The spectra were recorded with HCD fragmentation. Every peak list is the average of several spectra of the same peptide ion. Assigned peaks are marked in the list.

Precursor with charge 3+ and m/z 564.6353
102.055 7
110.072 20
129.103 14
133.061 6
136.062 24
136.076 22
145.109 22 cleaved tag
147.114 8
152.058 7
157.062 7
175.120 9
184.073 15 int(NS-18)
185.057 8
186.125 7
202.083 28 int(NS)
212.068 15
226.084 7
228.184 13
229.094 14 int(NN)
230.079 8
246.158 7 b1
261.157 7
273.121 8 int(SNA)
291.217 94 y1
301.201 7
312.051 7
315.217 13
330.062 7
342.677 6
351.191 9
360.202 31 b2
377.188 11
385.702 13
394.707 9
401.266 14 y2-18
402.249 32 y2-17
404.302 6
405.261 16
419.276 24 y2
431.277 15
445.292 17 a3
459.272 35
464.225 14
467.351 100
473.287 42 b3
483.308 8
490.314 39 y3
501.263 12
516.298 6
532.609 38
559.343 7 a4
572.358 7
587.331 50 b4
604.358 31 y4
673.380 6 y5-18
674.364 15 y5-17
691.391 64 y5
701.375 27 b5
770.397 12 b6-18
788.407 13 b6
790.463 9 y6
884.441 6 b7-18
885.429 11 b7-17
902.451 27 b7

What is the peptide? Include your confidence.
[iTRAQ4plex]-TNINNSNVSNAQK[iTRAQ4plex] (confidence 99%)

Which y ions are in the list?
y1, y2, y3, y4, y5 and y6.